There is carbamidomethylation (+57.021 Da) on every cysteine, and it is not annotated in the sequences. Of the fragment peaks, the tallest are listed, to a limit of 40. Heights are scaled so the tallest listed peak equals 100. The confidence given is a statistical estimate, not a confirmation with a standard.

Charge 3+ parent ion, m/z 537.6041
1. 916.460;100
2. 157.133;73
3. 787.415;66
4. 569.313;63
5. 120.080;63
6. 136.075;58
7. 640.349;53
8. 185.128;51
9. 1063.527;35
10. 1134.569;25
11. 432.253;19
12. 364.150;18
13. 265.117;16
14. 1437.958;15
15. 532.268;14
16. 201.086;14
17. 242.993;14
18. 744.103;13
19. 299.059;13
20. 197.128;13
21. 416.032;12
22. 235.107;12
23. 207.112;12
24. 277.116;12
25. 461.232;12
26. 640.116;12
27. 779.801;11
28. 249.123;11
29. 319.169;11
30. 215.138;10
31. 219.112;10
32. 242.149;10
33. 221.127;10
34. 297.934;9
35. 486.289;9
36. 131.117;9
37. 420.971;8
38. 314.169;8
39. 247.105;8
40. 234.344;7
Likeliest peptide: IAEYAFEFAHLSGR
Est. probability: 0.99
Modified residues: none | Molecular formula: C75H107N19O21 | Precursor mass error: +1.0 ppm | Matched intensity: 78% | Backbone bonds with an ion: 10 of 13 | Precursor neutral mass: 1609.790 Da | Order not fixed by the main ion series: I1-A2, S12-R14
Matched peaks:
319.169 → y3
432.253 → y4
569.313 → y5
640.349 → y6
787.415 → y7
916.460 → y8
1063.527 → y9
532.268 → y9 2+
1134.569 → y10
185.128 → b2
314.169 → b3
157.133 → a2
201.086 → internal-AE
207.112 → internal-YA-CO
219.112 → internal-AF
235.107 → internal-YA
249.123 → internal-FE-CO
277.116 → internal-FE
364.150 → internal-AEY
120.080 → immonium F
136.075 → immonium Y

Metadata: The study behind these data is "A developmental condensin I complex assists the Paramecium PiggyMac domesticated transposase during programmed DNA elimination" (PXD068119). The biological material was derived from Paramecium tetraurelia. The study asks how the Paramecium PiggyMac (Pgm) domesticated transposase and its PgmL partners are targeted during programmed DNA elimination. Proximity labelling proteomes of Pgm and PgmL4a revealed condensin I subunits, and immunoprecipitations of a developmental condensin tested its physical links to the cleavage machinery. Proteolytic enzyme: trypsin. MS instrument: timsTOF Pro 2.